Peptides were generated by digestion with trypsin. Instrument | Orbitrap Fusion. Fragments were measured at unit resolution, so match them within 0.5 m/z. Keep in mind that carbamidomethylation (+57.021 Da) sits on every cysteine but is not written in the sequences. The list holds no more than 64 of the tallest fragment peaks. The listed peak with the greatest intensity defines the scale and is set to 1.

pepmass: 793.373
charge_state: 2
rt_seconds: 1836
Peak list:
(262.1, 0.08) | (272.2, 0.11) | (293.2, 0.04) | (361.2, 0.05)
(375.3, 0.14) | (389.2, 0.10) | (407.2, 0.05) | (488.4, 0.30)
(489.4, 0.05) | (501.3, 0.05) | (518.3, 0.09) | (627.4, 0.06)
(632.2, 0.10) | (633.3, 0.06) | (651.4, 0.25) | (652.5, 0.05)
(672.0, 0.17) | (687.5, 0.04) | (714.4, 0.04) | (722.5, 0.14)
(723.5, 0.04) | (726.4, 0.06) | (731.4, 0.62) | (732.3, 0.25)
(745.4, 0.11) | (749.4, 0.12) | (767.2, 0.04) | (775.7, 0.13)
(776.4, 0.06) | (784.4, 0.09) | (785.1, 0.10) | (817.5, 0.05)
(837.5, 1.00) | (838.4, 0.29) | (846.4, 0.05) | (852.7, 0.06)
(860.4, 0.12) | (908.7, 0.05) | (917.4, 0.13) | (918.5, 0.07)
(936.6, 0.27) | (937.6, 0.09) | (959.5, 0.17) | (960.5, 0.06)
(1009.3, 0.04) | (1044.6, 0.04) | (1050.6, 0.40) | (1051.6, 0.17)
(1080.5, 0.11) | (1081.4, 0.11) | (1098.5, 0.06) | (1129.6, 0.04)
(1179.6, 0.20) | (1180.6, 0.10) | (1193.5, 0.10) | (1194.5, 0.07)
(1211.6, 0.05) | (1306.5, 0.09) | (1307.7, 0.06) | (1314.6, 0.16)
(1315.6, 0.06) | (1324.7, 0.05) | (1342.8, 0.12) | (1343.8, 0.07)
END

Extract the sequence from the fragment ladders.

In neutral form, the 2+ precursor at m/z 793.373 has a mass of 1584.731 Da.

Series: y; read from: C-terminus; start: water plus a proton (19.018):
y2 262.1: +243.1 = perhaps D + K/Q, or E + N, or G + W, or R + S (order unknown)
y3 375.3: +113.2 = L/I
y4 488.4: +113.1 = L/I
y5 651.4: +163.0 = Y
y6 722.5: +71.1 = A
y7 837.5: +115.0 = D
y8 936.6: +99.1 = V
y9 1050.6: +114.0 = N
y10 1179.6: +129.0 = E
y11 1342.8: +163.2 = Y
Delta (MH+ - last y): 242.9 = perhaps D + K/Q, or E + N, or G + W, or R + S (order unknown)

From a start of one proton (1.007), the b ions read from the N-terminal end:
b 407.2: +406.2 = residues not identified by this step
b 749.4: +342.2 = perhaps R + W (order unknown)
b 1098.5: +349.1 = perhaps W + Y (order unknown)
b 1211.6: +113.1 = L/I
Step from the last b ion to MH+ less water: 356.1 = residues not identified by this step

The steps fix [gap 242.9]YENVDAYLL[gap 243.1], where a mass stands for residues that they leave open. L = Leu or Ile.

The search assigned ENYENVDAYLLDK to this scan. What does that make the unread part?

- EN: calculated 243.086, observed 242.9
- DK: calculated 243.122, observed 243.1
The whole peptide comes to 1584.731 Da, against 1584.731 measured.

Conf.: 99%
Labelled peaks: y2 262.1, y3 375.3, b3-18 389.2, b3 407.2, y4 488.4, y4 13C 489.4, b4-18 518.3, b5-18 632.2, y5 651.4, y5 13C 652.5, y11(2+) 672.0, y6 722.5, y6 13C 723.5, b6-18 731.4, b6 749.4, prec-18(2+) 784.4, y7 837.5, y7 13C 838.4, b7-18 846.4, b8-18 917.4, y8 936.6, y8 13C 937.6, y9 1050.6, y9 13C 1051.6, b9-18 1080.5, b9 1098.5, y10 1179.6, y10 13C 1180.6, b10-18 1193.5, b10 1211.6, y11 1342.8, y11 13C 1343.8